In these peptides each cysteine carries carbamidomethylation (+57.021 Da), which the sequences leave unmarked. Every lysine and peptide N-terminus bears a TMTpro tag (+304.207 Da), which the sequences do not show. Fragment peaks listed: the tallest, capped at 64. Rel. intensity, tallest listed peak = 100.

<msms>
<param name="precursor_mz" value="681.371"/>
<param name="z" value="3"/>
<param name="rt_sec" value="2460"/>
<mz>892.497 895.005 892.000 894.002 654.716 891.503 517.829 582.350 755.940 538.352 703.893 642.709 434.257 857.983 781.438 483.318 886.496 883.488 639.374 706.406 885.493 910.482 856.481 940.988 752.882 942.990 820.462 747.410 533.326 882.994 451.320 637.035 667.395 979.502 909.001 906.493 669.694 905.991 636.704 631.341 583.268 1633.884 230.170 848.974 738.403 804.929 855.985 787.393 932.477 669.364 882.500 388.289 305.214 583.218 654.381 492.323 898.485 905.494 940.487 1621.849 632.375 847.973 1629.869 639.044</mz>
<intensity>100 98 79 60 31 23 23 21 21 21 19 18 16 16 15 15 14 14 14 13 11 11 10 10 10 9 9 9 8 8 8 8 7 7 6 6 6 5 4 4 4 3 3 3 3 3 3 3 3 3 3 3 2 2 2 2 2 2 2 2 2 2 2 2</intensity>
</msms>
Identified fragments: 451.320 y1, 538.352 y2, 667.395 y3, 781.438 y4, 910.482 y5, 804.929 y8^2, 434.257 b1, 533.326 b2, 483.318 b3^2, 631.341 b5^2, 752.882 b7^2, 979.502 y6-H3PO4, 706.406 y7-H3PO4^2, 755.940 y8-H3PO4^2, 517.829 b4-H3PO4^2, 582.350 b5-H3PO4^2, 639.374 b6-H3PO4^2, 703.893 b7-H3PO4^2, 747.410 b8-H3PO4^2, 787.393 b8-H2O^2, 305.214 tag ion
Proposed peptide: EVKS[+79.9663]ENESK
Conf.: 99%
PTMs: phosphorylation on S4
Calculated mass: 2041.0914 Da
Intensity explained: 29%
Protein match: Heat shock protein 86 family protein (PF3D7_0708500, Q8IC04)
Species: Plasmodium falciparum
Order not fixed by the main ion series: none

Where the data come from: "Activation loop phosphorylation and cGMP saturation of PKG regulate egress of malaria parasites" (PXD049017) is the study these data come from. Source species: Plasmodium falciparum 3D7. Conditions of this sample: strain: 3D7; material: schizonts; treatment: compound 2 for 2 h then washout for 15 min; extract: phosphopeptides (SMOAC TiO2 and Fe-NTA), high pH reversed-phase fraction; tmt mix: PKG-GFP control, pkg T695A and pkg T695E lines (rapamycin treated), 3 biological x 2 technical replicates; fraction: 4. The protease used was trypsin. The measurements used Orbitrap Eclipse as the mass spectrometer and CID for fragmentation.